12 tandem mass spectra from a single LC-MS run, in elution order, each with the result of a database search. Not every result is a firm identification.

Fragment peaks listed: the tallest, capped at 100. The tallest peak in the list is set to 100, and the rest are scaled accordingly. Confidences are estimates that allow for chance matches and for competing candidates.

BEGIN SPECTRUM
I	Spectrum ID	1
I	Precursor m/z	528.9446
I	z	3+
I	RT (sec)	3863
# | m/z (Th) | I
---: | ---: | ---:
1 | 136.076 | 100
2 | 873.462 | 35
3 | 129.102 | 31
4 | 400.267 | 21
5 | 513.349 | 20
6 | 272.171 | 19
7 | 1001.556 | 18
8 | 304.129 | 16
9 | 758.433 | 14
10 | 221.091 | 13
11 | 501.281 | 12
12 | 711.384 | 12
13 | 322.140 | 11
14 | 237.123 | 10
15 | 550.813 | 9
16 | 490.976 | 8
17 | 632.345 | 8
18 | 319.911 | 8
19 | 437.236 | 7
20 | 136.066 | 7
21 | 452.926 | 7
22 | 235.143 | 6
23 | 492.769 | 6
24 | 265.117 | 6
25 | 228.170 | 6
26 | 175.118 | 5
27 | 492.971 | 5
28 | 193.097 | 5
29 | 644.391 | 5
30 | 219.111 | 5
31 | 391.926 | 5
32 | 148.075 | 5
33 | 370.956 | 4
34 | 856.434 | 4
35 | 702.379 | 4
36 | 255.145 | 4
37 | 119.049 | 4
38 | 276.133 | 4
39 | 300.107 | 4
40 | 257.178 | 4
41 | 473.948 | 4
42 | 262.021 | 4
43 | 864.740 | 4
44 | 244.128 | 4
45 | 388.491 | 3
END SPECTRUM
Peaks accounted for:
y1 +R: 175.118
y2 +P: 272.171
y3 +K: 400.267
y4 +L: 513.349
y4 2+: 257.178
y5 +M: 644.391
y6 +N: 758.433
y7 +N[Deamidated]: 873.462
y7 2+: 437.236
y8 +K: 1001.556
y8 2+: 501.281
y9 2+ +V: 550.813
y10 2+ +Y: 632.345
y12 2+ +GT: 711.384
b2 +YG: 221.091
b3 +T: 322.140
y2-NH3: 255.145
y7-NH3: 856.434
y8-NH3 2+: 492.769
y12-H2O 2+: 702.379
b3-H2O: 304.129
a2: 193.097
internal VK: 228.170
internal TY-CO: 237.123
internal KN[Deamidated]: 244.128
internal TY: 265.117
Imm-Y: 136.076
Peptide: YGTYVKN[Deamidated]NMLKPR (0.95)
Observed mass: 1583.812 Da

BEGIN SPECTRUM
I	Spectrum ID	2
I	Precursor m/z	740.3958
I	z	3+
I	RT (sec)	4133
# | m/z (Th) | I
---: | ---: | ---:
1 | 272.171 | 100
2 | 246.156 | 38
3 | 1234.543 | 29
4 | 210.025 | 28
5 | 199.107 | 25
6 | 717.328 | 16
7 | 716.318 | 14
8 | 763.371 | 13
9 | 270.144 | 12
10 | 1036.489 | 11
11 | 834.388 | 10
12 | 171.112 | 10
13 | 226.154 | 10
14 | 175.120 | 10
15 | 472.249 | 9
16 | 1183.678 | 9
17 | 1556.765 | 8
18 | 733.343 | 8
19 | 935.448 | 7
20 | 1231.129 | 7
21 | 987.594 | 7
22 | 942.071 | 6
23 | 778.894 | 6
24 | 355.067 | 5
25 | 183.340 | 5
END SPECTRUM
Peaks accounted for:
y1 +R: 175.120
y2 +P: 272.171
y7: 733.343
y8 +T: 834.388
y9 +T: 935.448
y10 +T: 1036.489
y15: 1556.765
y15 2+: 778.894
b2 +TP: 199.107
b3 +A: 270.144
b12: 1183.678
y7-NH3: 716.318
a2: 171.112
internal PK: 226.154
Peptide: TPAPAPKPPQVVTTTTTGSDPR (0.90)
Observed mass: 2218.166 Da

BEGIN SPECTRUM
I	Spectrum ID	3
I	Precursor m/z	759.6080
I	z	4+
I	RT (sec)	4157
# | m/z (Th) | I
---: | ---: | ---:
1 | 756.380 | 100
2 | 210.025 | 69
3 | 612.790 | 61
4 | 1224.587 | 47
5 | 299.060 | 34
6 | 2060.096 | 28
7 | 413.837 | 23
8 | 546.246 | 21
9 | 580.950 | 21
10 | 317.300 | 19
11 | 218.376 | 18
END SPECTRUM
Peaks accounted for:
y6: 756.380
y10: 1224.587
y10 2+: 612.790
b7: 546.246
Peptide: GGSATTAEQKQQNQFYAPENQPISM[Oxidation]HR picked at isotope +1 (0.55)
Observed mass: 3034.403 Da (M+1 peak)

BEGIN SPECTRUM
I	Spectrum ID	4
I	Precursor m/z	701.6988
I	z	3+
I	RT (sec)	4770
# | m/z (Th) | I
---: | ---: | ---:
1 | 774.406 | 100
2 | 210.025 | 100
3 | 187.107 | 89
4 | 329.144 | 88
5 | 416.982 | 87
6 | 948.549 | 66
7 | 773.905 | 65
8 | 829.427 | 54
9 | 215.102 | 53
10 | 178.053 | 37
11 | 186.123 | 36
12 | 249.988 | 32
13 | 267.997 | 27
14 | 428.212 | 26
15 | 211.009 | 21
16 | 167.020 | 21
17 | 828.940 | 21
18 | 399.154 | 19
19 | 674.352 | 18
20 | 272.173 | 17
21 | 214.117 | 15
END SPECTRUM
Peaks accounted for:
y8: 948.549
y14 2+: 773.905
b2 +DV: 215.102
b3 +N: 329.144
b4 +V: 428.212
y15-NH3 2+: 829.427
a2: 187.107
internal GK: 186.123
internal VN: 214.117
internal PGKDLY: 674.352
y14 2+ M+1: 774.406
Peptide: DVNVQPEGDSLPGKDLYKK picked at isotope +1 (0.90)
Observed mass: 2102.075 Da (M+1 peak)

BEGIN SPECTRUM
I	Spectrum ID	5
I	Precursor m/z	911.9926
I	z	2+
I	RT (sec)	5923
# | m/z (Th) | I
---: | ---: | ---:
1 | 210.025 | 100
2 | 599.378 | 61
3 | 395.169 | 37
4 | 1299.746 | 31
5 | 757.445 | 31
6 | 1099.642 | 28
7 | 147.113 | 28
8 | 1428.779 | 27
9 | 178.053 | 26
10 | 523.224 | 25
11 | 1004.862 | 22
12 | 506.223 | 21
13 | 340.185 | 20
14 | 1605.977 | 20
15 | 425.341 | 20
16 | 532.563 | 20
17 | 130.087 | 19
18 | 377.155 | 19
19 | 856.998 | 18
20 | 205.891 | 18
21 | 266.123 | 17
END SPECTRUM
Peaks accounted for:
y1 +K: 147.113
y5: 599.378
y7 +SA: 757.445
y11: 1099.642
y13 +SL: 1299.746
b3 +EQH: 395.169
b4 +Q: 523.224
y1-NH3: 130.087
b3-H2O: 377.155
internal QH: 266.123
internal PEL: 340.185
Peptide: EQHQSLSLAASAPELIK picked at isotope +1 (0.90)
Observed mass: 1821.971 Da (M+1 peak)

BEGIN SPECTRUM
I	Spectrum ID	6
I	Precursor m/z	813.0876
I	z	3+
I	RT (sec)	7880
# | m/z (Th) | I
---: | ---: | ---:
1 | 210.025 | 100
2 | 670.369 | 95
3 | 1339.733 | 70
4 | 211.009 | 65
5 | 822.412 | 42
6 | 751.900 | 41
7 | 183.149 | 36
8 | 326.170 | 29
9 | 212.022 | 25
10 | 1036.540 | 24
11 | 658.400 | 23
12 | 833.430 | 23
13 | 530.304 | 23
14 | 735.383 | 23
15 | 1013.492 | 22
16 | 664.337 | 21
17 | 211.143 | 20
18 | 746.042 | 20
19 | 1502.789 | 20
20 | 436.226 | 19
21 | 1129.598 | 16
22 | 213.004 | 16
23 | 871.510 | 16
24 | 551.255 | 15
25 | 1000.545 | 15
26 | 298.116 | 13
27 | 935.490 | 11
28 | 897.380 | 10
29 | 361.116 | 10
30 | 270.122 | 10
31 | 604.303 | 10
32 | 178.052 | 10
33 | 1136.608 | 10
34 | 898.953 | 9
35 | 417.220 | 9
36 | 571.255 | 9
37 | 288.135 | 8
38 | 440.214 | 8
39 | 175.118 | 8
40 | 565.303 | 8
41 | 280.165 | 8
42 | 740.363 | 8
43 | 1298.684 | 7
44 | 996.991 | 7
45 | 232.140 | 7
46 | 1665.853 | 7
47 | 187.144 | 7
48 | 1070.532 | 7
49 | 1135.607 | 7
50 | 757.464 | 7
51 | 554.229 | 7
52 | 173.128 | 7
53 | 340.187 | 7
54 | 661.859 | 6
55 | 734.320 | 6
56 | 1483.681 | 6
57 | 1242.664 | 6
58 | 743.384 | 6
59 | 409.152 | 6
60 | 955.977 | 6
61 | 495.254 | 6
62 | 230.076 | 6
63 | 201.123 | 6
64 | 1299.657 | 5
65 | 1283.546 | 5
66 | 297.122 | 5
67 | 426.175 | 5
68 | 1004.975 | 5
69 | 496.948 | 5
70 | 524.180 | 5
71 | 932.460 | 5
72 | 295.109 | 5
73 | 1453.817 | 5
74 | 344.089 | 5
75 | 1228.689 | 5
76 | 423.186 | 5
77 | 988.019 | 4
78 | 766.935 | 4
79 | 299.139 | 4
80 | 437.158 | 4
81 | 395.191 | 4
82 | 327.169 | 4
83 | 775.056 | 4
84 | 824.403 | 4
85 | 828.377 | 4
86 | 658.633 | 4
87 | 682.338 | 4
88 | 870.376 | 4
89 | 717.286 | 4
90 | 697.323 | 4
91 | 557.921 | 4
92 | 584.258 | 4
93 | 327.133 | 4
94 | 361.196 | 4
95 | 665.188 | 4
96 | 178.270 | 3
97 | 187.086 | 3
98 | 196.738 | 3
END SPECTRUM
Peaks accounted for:
y1 +R: 175.118
y2 +G: 232.140
y4 +NA: 417.220
y5 +L: 530.304
y6 +K: 658.400
y7 +V: 757.464
y8 +N: 871.510
y9 +E: 1000.545
y10 +E: 1129.598
y10 2+: 565.303
y11 +L: 1242.664
y12 +P: 1339.733
y12 2+: 670.369
y13 +Y: 1502.789
y13 2+: 751.900
y14 +Y: 1665.853
y14 2+: 833.430
y15 2+ +M: 898.953
y16 2+ +N: 955.977
y17 2+ +D: 1013.492
y19 3+ +PL: 746.042
b2 +LS: 201.123
y12-NH3 2+: 661.859
y13-NH3 2+: 743.384
y17-NH3 2+: 1004.975
b3-H2O: 280.165
a2: 173.128
internal PLD: 326.170
internal PLE: 340.187
internal DNM: 361.116
internal NMY: 409.152
internal PLDN: 440.214
internal DNMY: 524.180
internal PLDNM: 571.255
internal PLEENV: 682.338
internal PLDNMY: 734.320
Peptide: LSPLDNMYYPLEENVKLNAGR picked at isotope +1 (0.90)
Observed mass: 2436.241 Da (M+1 peak)

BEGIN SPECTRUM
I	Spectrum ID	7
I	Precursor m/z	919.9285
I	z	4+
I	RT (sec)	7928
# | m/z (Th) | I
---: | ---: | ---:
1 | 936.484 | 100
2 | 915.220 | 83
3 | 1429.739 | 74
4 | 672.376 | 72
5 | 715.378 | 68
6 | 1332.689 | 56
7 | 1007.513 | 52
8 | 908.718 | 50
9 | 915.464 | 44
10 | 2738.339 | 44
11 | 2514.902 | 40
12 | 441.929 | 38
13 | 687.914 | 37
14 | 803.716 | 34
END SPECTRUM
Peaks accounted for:
y6: 672.376
y8 +TY: 936.484
y9 +A: 1007.513
y12 +PDI: 1332.689
y13 +P: 1429.739
y13 2+: 715.378
Peptide: C[Carbamidomethyl]KYYDEAGEVLVNMNVSNC[Carbamidomethyl]PPDIATYNAALQR picked at isotope +1 (0.55)
Observed mass: 3675.685 Da (M+1 peak)

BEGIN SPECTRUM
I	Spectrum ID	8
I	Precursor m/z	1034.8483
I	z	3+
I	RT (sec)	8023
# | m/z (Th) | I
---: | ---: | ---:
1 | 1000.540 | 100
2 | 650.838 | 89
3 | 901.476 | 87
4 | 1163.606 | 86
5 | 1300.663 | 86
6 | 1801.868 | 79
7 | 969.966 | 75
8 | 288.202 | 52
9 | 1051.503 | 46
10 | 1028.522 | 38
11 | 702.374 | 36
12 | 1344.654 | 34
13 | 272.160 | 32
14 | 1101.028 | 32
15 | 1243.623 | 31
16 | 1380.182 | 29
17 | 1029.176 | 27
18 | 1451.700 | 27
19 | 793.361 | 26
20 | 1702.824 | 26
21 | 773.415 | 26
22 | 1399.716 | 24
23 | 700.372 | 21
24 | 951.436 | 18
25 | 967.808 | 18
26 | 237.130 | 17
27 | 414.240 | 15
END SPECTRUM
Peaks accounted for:
y2 +LR: 288.202
y6: 702.374
y7 +A: 773.415
y8 +Q: 901.476
y9 +V: 1000.540
y10 +Y: 1163.606
y11 +H: 1300.663
y11 2+: 650.838
y12 +V: 1399.716
y12 2+: 700.372
y23 2+: 1243.623
y25 2+ +SD: 1344.654
y26 2+ +A: 1380.182
y28 3+ +AA: 967.808
b3 +SLA: 272.160
b5 +AA: 414.240
b18: 1702.824
b19 +V: 1801.868
b20 2+ +H: 969.966
b21 2+ +Y: 1051.503
b22 2+ +V: 1101.028
b17-H2O 2+: 793.361
precursor-H2O 3+: 1028.522
Peptide: SLAAASDAGMGDRDIATVVHYVQAGEVELR picked at isotope +1 (0.90)
Observed mass: 3101.523 Da (M+1 peak)

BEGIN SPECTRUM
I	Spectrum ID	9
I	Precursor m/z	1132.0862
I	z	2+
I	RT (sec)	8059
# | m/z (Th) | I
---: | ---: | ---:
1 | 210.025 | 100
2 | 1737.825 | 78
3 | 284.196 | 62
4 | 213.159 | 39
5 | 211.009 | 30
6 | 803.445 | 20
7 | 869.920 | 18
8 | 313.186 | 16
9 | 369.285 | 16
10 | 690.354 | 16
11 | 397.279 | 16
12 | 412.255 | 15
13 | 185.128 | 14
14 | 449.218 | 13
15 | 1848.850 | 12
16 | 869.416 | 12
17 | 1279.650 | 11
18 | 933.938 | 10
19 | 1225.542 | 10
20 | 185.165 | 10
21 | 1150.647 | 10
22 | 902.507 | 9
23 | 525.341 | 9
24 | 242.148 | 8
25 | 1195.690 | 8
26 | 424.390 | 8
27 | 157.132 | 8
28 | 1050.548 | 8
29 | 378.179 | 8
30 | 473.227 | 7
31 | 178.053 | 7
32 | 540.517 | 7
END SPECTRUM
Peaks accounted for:
y3 +C[Carbamidomethyl]AK: 378.179
y4 +A: 449.218
y6 +QL: 690.354
y7 +L: 803.445
y8 +V: 902.507
y11 +ETF: 1279.650
y15: 1737.825
y15 2+: 869.416
b2 +VL: 213.159
b3 +A: 284.196
b4 +I: 397.279
b5 +Q: 525.341
y16-NH3: 1848.850
a2: 185.165
a4: 369.285
internal LA-CO: 157.132
internal LA: 185.128
internal IQ: 242.148
internal AIQ: 313.186
y15 2+ M+1: 869.920
Peptide: VLAIQPSNC[Carbamidomethyl]ETFVLQLAC[Carbamidomethyl]AK picked at isotope +1 (0.99)
Observed mass: 2262.158 Da (M+1 peak)

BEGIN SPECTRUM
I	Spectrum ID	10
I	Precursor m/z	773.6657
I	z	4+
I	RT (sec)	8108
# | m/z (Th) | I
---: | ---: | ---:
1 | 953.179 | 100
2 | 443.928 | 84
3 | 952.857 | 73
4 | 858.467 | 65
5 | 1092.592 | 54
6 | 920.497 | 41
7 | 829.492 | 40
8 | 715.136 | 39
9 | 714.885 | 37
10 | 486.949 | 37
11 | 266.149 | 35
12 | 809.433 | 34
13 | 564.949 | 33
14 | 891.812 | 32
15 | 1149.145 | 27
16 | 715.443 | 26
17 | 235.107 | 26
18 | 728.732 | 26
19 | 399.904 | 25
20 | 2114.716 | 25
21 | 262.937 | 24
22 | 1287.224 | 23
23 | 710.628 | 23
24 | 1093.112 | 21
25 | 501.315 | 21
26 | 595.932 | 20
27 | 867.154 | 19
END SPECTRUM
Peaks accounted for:
y4: 501.315
y6 +TL: 715.443
y7 +N: 829.492
y19 2+: 1092.592
y19 3+: 728.732
y20 2+ +L: 1149.145
y21 3+ +E: 809.433
y22 3+ +F: 858.467
y24 3+ +SV: 920.497
y25 3+ +P: 952.857
y25 4+: 714.885
b2 +SF: 235.107
y25 4+ M+1: 715.136
Peptide: SFPSVFELSSPSRWNIGKELNTLTKPR picked at isotope +1 (0.90)
Observed mass: 3090.634 Da (M+1 peak)

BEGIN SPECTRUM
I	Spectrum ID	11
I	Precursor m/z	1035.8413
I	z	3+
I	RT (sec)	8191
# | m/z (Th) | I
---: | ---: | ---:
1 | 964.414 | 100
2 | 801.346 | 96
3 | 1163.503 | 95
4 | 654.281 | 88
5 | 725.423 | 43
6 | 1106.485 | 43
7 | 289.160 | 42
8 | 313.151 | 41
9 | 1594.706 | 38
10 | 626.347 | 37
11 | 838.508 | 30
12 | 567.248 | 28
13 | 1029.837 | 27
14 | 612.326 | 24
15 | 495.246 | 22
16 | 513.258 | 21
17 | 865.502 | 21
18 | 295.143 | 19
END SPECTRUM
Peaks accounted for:
y2 +NR: 289.160
y4 +YD: 567.248
y5 +S: 654.281
y6 +F: 801.346
y7 +Y: 964.414
y9 +AA: 1106.485
y10 +G: 1163.503
b6: 612.326
b7 +L: 725.423
b8 +L: 838.508
internal PSQ: 313.151
internal PSQSLL: 626.347
Peptide: VLPSQSLLGPLM[Oxidation]EQSDTQGAAYFSYDNR picked at isotope +2 (0.85)
Observed mass: 3104.502 Da (M+2 peak)

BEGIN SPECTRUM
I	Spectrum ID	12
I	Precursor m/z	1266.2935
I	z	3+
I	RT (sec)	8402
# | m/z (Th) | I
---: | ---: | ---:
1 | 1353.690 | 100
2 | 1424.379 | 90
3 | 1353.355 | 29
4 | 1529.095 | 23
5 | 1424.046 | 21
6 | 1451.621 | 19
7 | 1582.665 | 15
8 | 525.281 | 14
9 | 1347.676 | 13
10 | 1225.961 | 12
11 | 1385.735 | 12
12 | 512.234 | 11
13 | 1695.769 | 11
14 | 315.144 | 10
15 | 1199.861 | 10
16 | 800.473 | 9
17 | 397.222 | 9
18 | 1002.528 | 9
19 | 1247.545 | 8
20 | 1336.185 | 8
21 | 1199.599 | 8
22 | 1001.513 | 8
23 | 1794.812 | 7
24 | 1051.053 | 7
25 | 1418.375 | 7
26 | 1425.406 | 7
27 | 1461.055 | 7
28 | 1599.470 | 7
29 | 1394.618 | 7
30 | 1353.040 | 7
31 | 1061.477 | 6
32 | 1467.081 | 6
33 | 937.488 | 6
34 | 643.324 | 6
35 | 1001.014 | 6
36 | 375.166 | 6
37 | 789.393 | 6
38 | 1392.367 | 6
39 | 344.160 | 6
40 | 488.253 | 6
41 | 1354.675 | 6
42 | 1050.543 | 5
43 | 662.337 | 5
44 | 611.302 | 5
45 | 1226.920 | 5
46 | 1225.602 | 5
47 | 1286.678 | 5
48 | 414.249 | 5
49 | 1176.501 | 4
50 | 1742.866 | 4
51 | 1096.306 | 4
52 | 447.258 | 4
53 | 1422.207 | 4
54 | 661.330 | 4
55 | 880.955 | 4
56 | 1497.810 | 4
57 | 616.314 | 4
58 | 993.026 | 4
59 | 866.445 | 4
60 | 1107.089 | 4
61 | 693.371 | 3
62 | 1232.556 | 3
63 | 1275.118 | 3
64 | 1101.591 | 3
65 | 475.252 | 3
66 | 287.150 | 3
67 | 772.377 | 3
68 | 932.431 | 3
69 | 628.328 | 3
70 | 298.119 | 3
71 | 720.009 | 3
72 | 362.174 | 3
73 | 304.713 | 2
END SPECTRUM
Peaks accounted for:
y4: 512.234
y5 +V: 611.302
y8 +SAY: 932.431
y9 +E: 1061.477
y10 +D: 1176.501
y11 +A: 1247.545
y12 +F: 1394.618
y13 +G: 1451.621
y14 +M: 1582.665
y15 +L: 1695.769
y16 +V: 1794.812
b6: 628.328
b14: 1385.735
b14 2+: 693.371
b19 2+: 1001.014
b20 2+ +V: 1050.543
b21 2+ +L: 1107.089
y22-NH3 2+: 1232.556
b17-NH3: 1742.866
b19 2+ M+1: 1001.513
b20 2+ M+1: 1051.053
Peptide: KAALEDGAKESLTAPNYLQVLMGFADESAYVYDSK picked at isotope +2 (0.90)
Observed mass: 3795.859 Da (M+2 peak)

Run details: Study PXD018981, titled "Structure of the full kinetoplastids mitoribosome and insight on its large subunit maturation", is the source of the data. Species listed for the study: Leishmania tarentolae and Trypanosoma cruzi cruzi. Digestion: trypsin. Tandem mass spectra were obtained on Q Exactive.